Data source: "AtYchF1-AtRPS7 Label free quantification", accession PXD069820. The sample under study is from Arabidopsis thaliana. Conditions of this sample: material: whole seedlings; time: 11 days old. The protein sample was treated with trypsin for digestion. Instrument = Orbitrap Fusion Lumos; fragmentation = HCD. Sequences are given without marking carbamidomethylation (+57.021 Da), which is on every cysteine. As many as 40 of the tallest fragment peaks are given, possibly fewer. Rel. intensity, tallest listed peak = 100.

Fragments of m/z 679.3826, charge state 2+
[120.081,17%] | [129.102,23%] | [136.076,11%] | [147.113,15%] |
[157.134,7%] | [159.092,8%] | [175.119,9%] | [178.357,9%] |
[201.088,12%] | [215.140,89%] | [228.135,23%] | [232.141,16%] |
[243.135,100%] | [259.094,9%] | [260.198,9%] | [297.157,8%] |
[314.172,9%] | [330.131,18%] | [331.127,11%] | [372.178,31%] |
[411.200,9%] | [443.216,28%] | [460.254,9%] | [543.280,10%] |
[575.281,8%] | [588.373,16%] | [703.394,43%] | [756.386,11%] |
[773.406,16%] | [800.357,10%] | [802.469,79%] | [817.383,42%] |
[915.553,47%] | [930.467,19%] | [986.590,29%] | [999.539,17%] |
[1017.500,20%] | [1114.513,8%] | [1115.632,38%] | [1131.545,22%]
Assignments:
ion	m/z
y(1)-H2O	129.102
y(1)	147.113
int EA	201.088
a(2)	215.140
b(2)	243.135
int EE	259.094
y(2)	260.198
int EAI	314.172
int EEA	330.131
int DNT	331.127
b(3)	372.178
b(4)	443.216
y(5)	588.373
y(6)	703.394
y(7)	802.469
y(8)	915.553
y(9)	986.590
y(10)	1115.632
Best hit: LEEAIVDNTLLK
Conf.: firm
Share of listed intensity explained: 66%
Backbone bonds with an ion: 8 of 11
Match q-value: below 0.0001
Precursor neutral mass: 1356.751 Da